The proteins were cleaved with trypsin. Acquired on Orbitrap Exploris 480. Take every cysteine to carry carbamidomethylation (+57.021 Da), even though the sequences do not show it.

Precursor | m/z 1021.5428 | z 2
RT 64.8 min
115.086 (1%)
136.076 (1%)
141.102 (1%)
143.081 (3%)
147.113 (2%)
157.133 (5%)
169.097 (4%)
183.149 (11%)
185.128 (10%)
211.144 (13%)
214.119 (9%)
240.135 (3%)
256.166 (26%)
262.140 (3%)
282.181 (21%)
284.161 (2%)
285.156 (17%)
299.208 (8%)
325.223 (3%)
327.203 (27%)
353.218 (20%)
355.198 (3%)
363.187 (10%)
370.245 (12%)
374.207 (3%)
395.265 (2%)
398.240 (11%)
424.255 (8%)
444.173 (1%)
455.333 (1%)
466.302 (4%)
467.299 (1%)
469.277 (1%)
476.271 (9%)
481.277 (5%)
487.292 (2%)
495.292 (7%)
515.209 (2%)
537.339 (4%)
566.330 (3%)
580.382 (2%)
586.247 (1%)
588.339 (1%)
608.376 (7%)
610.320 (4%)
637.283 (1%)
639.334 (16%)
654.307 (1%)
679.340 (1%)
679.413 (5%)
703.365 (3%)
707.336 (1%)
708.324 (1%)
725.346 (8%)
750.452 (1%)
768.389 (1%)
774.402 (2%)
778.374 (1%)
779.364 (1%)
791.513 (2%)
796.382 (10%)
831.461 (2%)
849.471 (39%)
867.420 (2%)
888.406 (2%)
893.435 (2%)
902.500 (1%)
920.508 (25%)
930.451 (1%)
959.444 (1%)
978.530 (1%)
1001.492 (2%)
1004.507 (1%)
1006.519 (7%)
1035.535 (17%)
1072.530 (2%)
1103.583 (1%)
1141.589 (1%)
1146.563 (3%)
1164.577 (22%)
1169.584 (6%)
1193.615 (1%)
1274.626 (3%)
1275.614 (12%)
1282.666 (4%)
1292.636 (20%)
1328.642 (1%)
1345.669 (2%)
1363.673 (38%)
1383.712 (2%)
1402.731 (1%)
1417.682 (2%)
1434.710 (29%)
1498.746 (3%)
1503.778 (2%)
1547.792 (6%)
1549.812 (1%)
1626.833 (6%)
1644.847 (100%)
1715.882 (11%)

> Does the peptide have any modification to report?
No modification to report.

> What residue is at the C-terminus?
Lysine, written K.

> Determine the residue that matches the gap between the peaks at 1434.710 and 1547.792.
For a gap of 113.082, the match is leucine or isoleucine (L/I), with residue mass 113.084.

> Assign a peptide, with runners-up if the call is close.
  ALAAAPLAAQEDAPIYLTDK: 99%

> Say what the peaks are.
int(AA-CO) = 115.086 | imm. Y = 136.076 | int(AP-CO) = 141.102 | int(AA) = 143.081 | y1 = 147.113 | a2 = 157.133 | int(AP) = 169.097 | int(PL-CO) = 183.149 | b2 = 185.128 | int(PL) = 211.144 | int(AAA) = 214.119 | int(AAP) = 240.135 | b3 = 256.166 | y2 = 262.140 | int(APL) = 282.181 | a4 = 299.208 | b4 = 327.203 | int(AAPL) = 353.218 | y3 = 363.187 | a5 = 370.245 | int(PIY) = 374.207 | b5 = 398.240 | int(AQED) = 444.173 | a6 = 467.299 | y4 = 476.271 | int(PLAAQ) = 481.277 | int(PIYL) = 487.292 | b6 = 495.292 | a7 = 580.382 | int(PIYLT) = 588.339 | b7 = 608.376 | int(PLAAQE) = 610.320 | y5 = 639.334 | b8 = 679.413 | int(PIYLTD) = 703.365 | b9 = 750.452 | y14 2+ = 774.402 | y7-H2O = 831.461 | y7 = 849.471 | y8-H2O = 902.500 | y8 = 920.508 | y9 = 1035.535 | y10-H2O = 1146.563 | y10 = 1164.577 | b13 = 1193.615 | y11-H2O = 1274.626 | y11-NH3 = 1275.614 | y11 = 1292.636 | y12-H2O = 1345.669 | y12 = 1363.673 | y13-NH3 = 1417.682 | y13 = 1434.710 | y14 = 1547.792 | y15-H2O = 1626.833 | y15 = 1644.847 | y16 = 1715.882

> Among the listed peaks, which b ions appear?
b2, b3, b4, b5, b6, b7, b8, b9 and b13.